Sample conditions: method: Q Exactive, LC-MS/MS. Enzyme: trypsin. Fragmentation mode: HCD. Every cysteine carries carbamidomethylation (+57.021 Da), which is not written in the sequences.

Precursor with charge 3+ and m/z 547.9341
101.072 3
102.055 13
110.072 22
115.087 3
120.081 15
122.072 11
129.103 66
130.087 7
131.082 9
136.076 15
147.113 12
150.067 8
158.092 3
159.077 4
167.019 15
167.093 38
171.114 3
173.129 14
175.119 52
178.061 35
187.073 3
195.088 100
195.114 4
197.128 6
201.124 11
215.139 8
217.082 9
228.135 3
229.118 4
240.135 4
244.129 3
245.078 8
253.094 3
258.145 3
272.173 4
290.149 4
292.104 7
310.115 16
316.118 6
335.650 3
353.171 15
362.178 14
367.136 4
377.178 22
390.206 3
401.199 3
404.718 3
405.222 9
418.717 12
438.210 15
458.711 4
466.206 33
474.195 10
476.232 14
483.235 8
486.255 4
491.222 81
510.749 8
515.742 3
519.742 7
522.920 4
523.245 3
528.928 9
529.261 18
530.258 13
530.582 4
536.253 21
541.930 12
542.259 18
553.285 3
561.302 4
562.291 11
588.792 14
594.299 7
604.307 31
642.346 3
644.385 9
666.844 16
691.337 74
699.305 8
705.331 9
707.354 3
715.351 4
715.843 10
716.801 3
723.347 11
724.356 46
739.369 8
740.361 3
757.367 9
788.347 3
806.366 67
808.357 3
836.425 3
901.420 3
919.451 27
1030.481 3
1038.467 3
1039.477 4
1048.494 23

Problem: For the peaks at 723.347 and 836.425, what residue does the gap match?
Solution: The residue matching the gap of 113.078 is leucine or isoleucine (L/I), residue mass 113.084.

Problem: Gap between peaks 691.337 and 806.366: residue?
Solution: The two peaks differ by 115.029; this matches aspartate (D), residue mass 115.027.

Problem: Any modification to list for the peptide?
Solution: No, none to report.

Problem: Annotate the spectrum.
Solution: 175.119 y1 +R; 290.149 y2 +D; 377.178 y3 +S; 491.222 y4 +N; 604.307 y5 +L; 691.337 y6 +S; 806.366 y7 +D; 919.451 y8 +L; 1048.494 y9 +E; 588.792 y10^2 +K; 666.844 y12^2 +GV; 724.356 y13^2 +D; 528.928 y14^3 +H; 195.088 b2 +GH; 310.115 b3 +D; 367.136 b4 +G; 466.206 b5 +V; 594.299 b6 +K; 723.347 b7 +E; 362.178 b7^2; 836.425 b8 +L; 418.717 b8^2; 476.232 b9^2 +D; 519.742 b10^2 +S; 158.092 y1-NH3; 474.195 y4-NH3; 788.347 y7-H2O; 1030.481 y9-H2O; 515.742 y9-H2O^2; 715.351 y13-H2O^2; 715.843 y13-NH3^2; 292.104 b3-H2O; 705.331 b7-H2O; 353.171 b7-H2O^2; 167.093 a2; 438.210 a5; 541.930 prec-H2O^3; 542.259 prec-NH3^3; 173.129 int(SL-CO); 201.124 int(SL); 228.135 int(LN); 229.118 int(LD); 240.135 int(KE-H2O); 253.094 int(HD); 258.145 int(KE); 486.255 int(KELD); 102.055 Imm-E; 110.072 Imm-H

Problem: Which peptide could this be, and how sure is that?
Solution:
  GHDGVKELDSLNSDR [99%]